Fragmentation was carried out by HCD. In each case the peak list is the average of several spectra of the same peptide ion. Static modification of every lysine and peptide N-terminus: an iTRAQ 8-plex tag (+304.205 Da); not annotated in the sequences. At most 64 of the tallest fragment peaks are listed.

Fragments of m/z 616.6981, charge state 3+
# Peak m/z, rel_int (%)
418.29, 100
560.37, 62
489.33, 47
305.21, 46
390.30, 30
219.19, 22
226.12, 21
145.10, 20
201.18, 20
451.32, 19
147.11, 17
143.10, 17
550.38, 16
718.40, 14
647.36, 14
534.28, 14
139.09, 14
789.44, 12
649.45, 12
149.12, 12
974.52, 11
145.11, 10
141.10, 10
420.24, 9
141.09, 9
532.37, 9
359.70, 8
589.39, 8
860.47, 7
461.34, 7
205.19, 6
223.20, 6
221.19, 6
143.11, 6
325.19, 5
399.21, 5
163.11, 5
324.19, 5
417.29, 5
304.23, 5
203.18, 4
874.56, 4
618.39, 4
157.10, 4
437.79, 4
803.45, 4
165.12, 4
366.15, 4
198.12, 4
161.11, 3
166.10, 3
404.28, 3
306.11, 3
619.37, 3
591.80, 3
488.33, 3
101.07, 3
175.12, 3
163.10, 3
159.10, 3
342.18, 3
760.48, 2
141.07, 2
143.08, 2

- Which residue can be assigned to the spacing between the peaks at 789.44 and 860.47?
  A gap of 71.03 fits alanine (A), residue mass 71.04.

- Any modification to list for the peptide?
  Modifications to report: none.

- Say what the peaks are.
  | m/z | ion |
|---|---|
| 451.32 | y1 +K |
| 550.38 | y2 +V |
| 649.45 | y3 +V |
| 874.56 | y5 +PQ |
| 437.79 | y5++ |
| 420.24 | b1 +D |
| 534.28 | b2 +N |
| 647.36 | b3 +L |
| 718.40 | b4 +A |
| 789.44 | b5 +A |
| 860.47 | b6 +A |
| 974.52 | b7 +N |
| 532.37 | y2-H2O |
| 760.48 | y4-NH3 |
| 619.37 | a3 |
| 101.07 | imm(Q) |
| 305.21 | cleaved tag |

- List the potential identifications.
  1. DNLAAANPQVVK (99%)

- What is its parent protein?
  Uncharacterized sulfatase YdeN (ydeN, P77318), residues 513 to 524.

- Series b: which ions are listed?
  b1, b2, b3, b4, b5, b6 and b7.